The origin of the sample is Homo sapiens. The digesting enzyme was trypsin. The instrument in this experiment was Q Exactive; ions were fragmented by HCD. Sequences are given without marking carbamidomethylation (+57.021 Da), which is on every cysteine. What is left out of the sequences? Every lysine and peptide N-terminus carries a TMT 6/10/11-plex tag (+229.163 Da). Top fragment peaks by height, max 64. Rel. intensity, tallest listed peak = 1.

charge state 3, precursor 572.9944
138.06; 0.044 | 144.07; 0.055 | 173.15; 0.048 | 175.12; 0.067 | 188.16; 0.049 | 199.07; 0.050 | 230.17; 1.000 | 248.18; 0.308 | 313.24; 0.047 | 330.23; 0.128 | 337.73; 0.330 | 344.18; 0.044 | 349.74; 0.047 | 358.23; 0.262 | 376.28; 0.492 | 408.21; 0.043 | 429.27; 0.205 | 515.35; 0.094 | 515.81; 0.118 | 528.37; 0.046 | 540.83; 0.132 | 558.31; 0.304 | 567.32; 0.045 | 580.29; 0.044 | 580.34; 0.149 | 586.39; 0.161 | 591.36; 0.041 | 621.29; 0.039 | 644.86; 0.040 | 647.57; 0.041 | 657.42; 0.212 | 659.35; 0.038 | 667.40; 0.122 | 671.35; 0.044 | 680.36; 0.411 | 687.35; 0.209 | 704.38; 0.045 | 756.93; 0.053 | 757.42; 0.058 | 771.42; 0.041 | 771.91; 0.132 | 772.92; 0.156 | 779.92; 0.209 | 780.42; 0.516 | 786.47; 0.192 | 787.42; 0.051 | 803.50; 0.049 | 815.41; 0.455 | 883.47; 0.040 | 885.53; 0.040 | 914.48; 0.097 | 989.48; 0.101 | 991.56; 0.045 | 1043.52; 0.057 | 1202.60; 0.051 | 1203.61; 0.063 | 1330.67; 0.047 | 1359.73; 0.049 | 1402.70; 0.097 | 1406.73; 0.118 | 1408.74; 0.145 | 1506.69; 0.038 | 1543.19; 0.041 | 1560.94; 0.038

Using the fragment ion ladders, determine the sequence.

Precursor at m/z 572.9944 and 3+, hence neutral mass 1715.961 Da.

The y series goes from the C-terminus, and its starting value is water plus a proton (19.018):
y1 376.28: +357.26 = K(+229.16)
y? 803.50: +427.22 = an unresolved gap
y? 1359.73: +556.23 = an unresolved gap
Gap between the last y ion and the whole peptide (MH+): 357.24 = Q with the terminal +229.16

Series: b; read from: N-terminus; start: a proton (1.007):
b1 358.23: +357.22 = Q with the terminal +229.16
b2 429.27: +71.04 = A
b3 558.31: +129.04 = E
b4 687.35: +129.04 = E
b5 815.41: +128.06 = Q
b6 914.48: +99.07 = V
b7 1043.52: +129.04 = E

Across the two ladders, b 1043.52 to the complement of y 376.28: 298.18 = an unresolved gap

Combined: QAEEQVE[298.18 Da]K. These steps give only the mass of each gap.

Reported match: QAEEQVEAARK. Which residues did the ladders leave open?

The gap of 298.18 is AAR, calculated 298.175.
Its calculated mass is 1715.957 Da, and the precursor gives 1715.961.

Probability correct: 99%
Marked peaks: cleaved tag 230.17, a1 330.23, y4 2+ 337.73, b1 358.23, y1 376.28, b2 429.27, y2-NH3 515.35, y7 2+ 515.81, b3 558.31, p-NH3 3+ 567.32, y8 2+ 580.34, y3-NH3 586.39, y9 2+ 644.86, y4-NH3 657.42, b10 2+ 671.35, b4 687.35, y5-NH3 786.47, a5 787.42, y5 803.50, b5 815.41, y6-NH3 885.53, b6 914.48, b7 1043.52, y10 1359.73